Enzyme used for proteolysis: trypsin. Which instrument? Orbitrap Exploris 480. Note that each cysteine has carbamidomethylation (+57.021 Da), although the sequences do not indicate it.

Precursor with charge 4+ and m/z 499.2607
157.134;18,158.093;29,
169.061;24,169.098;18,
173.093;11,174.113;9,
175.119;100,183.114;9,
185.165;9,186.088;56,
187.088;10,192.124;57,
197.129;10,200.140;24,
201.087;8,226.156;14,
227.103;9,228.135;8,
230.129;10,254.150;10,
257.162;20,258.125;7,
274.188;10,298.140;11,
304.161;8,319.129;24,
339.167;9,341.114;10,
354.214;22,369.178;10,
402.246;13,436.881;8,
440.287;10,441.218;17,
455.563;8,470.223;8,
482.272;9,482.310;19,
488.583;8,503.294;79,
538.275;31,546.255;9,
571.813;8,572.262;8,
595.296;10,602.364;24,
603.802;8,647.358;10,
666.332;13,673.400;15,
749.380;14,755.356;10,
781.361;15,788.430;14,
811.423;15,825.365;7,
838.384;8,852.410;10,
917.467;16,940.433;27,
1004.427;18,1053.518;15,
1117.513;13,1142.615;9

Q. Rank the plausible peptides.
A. PAEAKPEEPKEDAVTQVR
How sure: 99%

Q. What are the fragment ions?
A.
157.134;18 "?",158.093;29 "y(1)-NH3",
169.061;24 "?",169.098;18 "b(2)",
173.093;11 "int. AE-CO",174.113;9 "?",
175.119;100 "y(1)",183.114;9 "?",
185.165;9 "?",186.088;56 "?",
187.088;10 "?",192.124;57 "?",
197.129;10 "?",200.140;24 "int. AK",
201.087;8 "int. AE",226.156;14 "int. KP",
227.103;9 "int. PE",228.135;8 "int. QV",
230.129;10 "?",254.150;10 "?",
257.162;20 "y(2)-NH3",258.125;7 "?",
274.188;10 "y(2)",298.140;11 "b(3)",
304.161;8 "?",319.129;24 "?",
339.167;9 "?",341.114;10 "?",
354.214;22 "?",369.178;10 "b(4)",
402.246;13 "y(3)",436.881;8 "?",
440.287;10 "?",441.218;17 "b(12)^3",
455.563;8 "?",470.223;8 "int. PKED",
482.272;9 "?",482.310;19 "?",
488.583;8 "?",503.294;79 "y(4)",
538.275;31 "?",546.255;9 "?",
571.813;8 "y(10)^2",572.262;8 "?",
595.296;10 "b(11)-NH3^2",602.364;24 "y(5)",
603.802;8 "b(11)^2",647.358;10 "?",
666.332;13 "?",673.400;15 "y(6)",
749.380;14 "y(13)^2",755.356;10 "?",
781.361;15 "?",788.430;14 "y(7)",
811.423;15 "?",825.365;7 "?",
838.384;8 "?",852.410;10 "b(8)",
917.467;16 "y(8)",940.433;27 "?",
1004.427;18 "?",1053.518;15 "?",
1117.513;13 "?",1142.615;9 "y(10)"

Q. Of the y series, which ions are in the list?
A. y1, y2, y3, y4, y5, y6, y7, y8, y10 and y13.

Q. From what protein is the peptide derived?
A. Uncharacterized protein (CHLRE_10g452450v5, A0A2K3DB95), residues 689 to 706.